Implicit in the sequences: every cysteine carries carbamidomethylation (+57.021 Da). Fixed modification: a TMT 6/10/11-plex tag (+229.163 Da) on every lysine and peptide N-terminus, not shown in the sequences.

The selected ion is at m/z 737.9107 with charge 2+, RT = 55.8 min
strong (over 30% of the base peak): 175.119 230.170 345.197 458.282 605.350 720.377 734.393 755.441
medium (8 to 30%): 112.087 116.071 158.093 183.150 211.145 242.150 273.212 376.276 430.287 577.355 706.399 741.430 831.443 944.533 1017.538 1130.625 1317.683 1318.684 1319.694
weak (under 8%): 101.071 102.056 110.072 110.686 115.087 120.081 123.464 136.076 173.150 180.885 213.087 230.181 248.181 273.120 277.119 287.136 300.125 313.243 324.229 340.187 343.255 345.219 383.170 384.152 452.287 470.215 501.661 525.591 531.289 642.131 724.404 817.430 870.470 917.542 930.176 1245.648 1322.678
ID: unidentified
Neutral mass: 1473.807 Da

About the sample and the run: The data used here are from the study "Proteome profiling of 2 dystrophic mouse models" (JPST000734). Organism: Mus musculus. Digested with trypsin. The mass spectrometer used was Q Exactive, with HCD as the fragmentation method.